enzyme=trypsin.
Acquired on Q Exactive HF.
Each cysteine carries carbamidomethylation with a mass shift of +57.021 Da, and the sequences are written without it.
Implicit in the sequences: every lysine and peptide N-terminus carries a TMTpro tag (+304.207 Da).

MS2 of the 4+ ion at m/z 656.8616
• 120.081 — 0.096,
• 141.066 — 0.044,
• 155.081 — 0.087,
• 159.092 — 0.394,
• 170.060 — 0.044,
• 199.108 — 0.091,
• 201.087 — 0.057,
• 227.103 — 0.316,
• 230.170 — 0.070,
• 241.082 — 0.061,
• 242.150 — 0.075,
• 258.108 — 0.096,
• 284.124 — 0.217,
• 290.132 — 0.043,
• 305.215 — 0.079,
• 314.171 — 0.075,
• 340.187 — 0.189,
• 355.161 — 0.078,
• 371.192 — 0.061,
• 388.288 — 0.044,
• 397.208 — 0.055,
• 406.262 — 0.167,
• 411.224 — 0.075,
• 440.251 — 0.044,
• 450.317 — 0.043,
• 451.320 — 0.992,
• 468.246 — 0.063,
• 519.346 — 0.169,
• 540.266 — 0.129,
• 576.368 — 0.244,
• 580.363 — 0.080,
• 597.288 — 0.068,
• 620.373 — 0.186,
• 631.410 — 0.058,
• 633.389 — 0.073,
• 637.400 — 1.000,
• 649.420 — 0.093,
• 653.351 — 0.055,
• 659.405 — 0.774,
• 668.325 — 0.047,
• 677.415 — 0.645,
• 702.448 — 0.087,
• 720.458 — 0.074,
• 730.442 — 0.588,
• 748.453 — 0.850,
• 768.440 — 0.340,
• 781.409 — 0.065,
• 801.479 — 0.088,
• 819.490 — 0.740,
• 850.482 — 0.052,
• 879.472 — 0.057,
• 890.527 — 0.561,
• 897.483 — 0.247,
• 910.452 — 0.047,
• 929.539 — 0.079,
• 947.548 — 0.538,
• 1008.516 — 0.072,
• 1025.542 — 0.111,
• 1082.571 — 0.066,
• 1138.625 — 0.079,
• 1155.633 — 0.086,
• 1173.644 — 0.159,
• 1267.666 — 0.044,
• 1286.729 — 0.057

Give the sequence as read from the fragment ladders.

Taking the precursor at m/z 656.8616 with its charge of 4+, we get a neutral mass of 2623.417 Da.

The y ladder begins at 19.018 (water plus a proton) and is read from the C-terminus:
y1 451.320: +432.302 = K(+304.21)
y2 637.400: +186.080 = W
y3 768.440: +131.040 = M
y4 897.483: +129.043 = E
y5 1025.542: +128.059 = Q
y6 1138.625: +113.083 = L/I
y7 1267.666: +129.041 = E
Difference between MH+ and the last y ion: 1356.76 = a gap, left open

The b ladder begins at 1.007 (a proton) and is read from the N-terminus:
b1 406.262: +405.255 = T with the terminal +304.21
b2 519.346: +113.084 = L/I
b3 576.368: +57.022 = G
b4 677.415: +101.047 = T
b5 748.453: +71.038 = A
b6 819.490: +71.037 = A
b7 890.527: +71.037 = A
b8 947.548: +57.021 = G
b10 1173.644: +226.096 = maybe E + P; order not shown
b11 1286.729: +113.085 = L/I

Across the two ladders, b 1286.729 to the complement of y 1267.666: 71.04 = A

That gives TLGTAAAG(226.096 Da)LAELQEMWK; these steps do not settle the rest. Each L may be isoleucine.

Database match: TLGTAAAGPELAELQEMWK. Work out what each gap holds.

PE accounts for the 226.096 gap (calc. 226.095).
Whole peptide: calculated 2623.418 Da, measured 2623.417.

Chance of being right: 99%
Peak assignments:
GP internal	155.081
Imm-W	159.092
PE-CO internal	199.108
AE internal	201.087
PE internal	227.103
LQ internal	242.150
QE internal	258.108
GPE internal	284.124
cleaved tag	305.215
ELA internal	314.171
PEL internal	340.187
AGPE internal	355.161
ELQ internal	371.192
GPEL internal	397.208
b1	406.262
PELA internal	411.224
y1	451.320
b2	519.346
PELAE internal	540.266
b3	576.368
y2-NH3	620.373
y2	637.400
a4	649.420
PELAEL internal	653.351
b4-H2O	659.405
b4	677.415
a5	720.458
b5-H2O	730.442
b5	748.453
y3	768.440
b6-H2O	801.479
b6	819.490
y4-H2O	879.472
b7	890.527
y4	897.483
b8-H2O	929.539
b8	947.548
y5-NH3	1008.516
y5	1025.542
y6	1138.625
b10-H2O	1155.633
b10	1173.644
y7	1267.666
b11	1286.729